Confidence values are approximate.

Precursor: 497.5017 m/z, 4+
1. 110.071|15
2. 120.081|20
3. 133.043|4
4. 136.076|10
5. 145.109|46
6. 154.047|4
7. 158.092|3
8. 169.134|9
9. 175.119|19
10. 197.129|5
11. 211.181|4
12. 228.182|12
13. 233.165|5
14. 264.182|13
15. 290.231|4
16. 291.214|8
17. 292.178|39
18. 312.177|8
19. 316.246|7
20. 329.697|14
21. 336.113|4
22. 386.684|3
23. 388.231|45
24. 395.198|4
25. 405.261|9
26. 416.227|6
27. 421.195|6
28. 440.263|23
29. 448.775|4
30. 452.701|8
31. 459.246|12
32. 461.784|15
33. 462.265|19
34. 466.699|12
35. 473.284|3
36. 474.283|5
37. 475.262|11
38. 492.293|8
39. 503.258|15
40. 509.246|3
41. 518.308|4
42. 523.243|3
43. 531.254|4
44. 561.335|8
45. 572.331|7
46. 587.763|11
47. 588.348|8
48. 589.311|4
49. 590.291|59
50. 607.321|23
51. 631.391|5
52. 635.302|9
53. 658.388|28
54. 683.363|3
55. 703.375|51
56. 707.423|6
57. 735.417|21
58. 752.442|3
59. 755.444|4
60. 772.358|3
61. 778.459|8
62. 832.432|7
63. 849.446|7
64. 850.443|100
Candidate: [iTRAQ4plex]-MMLDHC[Carbamidomethyl]LELQLFHR (almost certain, 99%)
Mods: an iTRAQ 4-plex tag on the N-terminus and carbamidomethylation on C6
Monoisotopic mass: 1985.9760 Da
Observed mass: 1985.978 Da
Peaks accounted for: {"immonium H": 110.071, "immonium F": 120.081, "immonium C(cam)": 133.043, "whole tag": 145.109, "y1-NH3": 158.092, "y1": 175.119, "y2": 312.177, "b5(2+)": 386.684, "y3": 459.246, "b6(2+)": 466.699, "b7(2+)": 523.243, "y4": 572.331, "b8(2+)": 587.763, "b4": 635.302, "y5-NH3": 683.363, "b5": 772.358}

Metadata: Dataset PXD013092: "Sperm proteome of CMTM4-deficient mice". The material is from Mus musculus. Experimental condition: material: sperm; itraq mix: Cmtm4 knockout and wild type. The proteins underwent trypsin digestion. Mass spectrometer: Q Exactive.